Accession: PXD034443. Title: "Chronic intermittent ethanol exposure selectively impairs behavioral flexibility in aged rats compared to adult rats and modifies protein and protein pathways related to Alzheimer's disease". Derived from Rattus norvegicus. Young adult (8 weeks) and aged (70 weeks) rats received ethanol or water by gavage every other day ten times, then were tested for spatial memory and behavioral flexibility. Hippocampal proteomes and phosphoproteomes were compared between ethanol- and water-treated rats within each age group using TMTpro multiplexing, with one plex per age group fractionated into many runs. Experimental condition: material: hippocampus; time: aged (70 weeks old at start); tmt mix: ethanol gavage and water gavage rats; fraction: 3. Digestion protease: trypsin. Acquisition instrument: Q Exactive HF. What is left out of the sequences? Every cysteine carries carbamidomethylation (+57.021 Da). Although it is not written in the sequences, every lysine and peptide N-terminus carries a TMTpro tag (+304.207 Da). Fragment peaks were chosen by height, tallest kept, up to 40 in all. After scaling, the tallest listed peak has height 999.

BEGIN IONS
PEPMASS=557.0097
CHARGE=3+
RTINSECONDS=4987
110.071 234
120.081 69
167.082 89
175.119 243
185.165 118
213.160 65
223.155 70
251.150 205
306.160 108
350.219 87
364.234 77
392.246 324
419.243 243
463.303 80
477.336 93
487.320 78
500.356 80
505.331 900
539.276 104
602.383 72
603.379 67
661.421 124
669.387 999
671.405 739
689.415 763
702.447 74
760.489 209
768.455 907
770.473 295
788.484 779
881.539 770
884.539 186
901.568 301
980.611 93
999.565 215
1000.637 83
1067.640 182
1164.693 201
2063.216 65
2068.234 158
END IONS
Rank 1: SLPSVLVIHLMR
Confidence: 99%
Theoretical neutral mass: 1668.0081 Da
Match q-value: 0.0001
Neutral mass: 1668.007 Da
Annotated peaks: y1 at 175.119, y2 at 306.160, y3 at 419.243, y5 at 669.387, y6 at 768.455, y7 at 881.539, y8 at 980.611, y9 at 1067.640, y10 at 1164.693, b1 at 392.246, b2 at 505.331, b3 at 602.383, b4 at 689.415, b5 at 788.484, b6 at 901.568, b7 at 1000.637, y4-NH3 at 539.276, b2-H2O at 487.320, b4-H2O at 671.405, b5-H2O at 770.473, a2 at 477.336, a4 at 661.421, a5 at 760.489, internal VL-CO at 185.165, internal VL at 213.160, internal IH-CO at 223.155, internal IH at 251.150, internal VIH at 350.219, internal IHL at 364.234, internal LVIH at 463.303, immonium H at 110.071